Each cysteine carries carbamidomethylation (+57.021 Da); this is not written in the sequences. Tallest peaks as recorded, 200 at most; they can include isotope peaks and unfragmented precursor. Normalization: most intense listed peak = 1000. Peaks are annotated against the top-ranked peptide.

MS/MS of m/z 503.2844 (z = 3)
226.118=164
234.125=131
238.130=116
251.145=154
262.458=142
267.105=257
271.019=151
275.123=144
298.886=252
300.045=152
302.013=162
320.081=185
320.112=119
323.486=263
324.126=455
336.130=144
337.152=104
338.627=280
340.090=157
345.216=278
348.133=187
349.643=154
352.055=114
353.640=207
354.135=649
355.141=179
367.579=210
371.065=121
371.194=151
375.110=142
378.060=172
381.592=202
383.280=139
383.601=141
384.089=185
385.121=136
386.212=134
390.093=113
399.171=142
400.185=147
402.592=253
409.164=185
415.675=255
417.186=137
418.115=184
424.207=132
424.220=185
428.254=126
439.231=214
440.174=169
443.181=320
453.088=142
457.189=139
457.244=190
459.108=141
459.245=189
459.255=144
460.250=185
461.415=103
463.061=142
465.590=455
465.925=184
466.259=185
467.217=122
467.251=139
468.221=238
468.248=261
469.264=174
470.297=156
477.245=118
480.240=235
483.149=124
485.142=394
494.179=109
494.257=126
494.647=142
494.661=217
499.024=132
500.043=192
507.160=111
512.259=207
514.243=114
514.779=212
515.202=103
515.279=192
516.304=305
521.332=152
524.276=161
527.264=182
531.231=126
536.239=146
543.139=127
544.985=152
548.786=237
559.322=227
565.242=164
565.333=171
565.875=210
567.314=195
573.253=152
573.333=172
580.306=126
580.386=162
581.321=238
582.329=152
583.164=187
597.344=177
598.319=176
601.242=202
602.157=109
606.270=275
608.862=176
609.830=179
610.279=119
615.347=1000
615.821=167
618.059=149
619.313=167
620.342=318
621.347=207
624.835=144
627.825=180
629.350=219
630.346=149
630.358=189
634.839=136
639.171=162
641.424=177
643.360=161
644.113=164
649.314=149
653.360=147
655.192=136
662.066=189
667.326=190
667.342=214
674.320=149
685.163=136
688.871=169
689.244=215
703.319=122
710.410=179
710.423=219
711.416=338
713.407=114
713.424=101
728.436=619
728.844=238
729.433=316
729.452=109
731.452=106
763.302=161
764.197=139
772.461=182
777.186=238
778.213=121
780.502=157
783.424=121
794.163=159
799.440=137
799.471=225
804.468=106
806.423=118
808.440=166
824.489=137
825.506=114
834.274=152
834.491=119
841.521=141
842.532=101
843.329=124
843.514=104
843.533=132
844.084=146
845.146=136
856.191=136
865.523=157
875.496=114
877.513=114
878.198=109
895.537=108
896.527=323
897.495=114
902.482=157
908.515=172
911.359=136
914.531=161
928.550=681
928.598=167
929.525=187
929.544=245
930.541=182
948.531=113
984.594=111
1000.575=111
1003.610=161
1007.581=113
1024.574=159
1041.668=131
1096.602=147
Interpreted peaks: 251.145 b2, 459.255 y4, 465.590 y12^3+, 465.925 y12^3+ iso1, 466.259 y12^3+ iso2, 467.217 b4, 516.304 b9-H2O^2+, 521.332 y9^2+, 565.333 b10-NH3^2+, 580.306 b5, 597.344 y5-H2O, 598.319 y5-NH3, 615.347 y5, 620.342 y11-H2O^2+, 629.350 y11^2+, 649.314 b6-H2O, 667.342 b6, 688.871 y12-H2O^2+, 710.423 y6-H2O, 711.416 y6-NH3, 728.436 y6, 729.433 y6 iso1, 824.489 y7-NH3, 841.521 y7, 875.496 b8-H2O, 928.550 y8
Peptide: IHESLSLLRPQSK
Conf.: 98%
Molecular formula: C66H114N20O20 | Theoretical neutral mass: 1506.8518 Da | Precursor mass error: -13.5 ppm | Explained intensity: 19% | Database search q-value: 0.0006 | Neutral mass: 1506.831 Da

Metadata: Conditions of this sample: organism: Macaca fascicularis; material: sperm. Proteolytic enzyme: trypsin. MS/MS acquired on timsTOF Pro.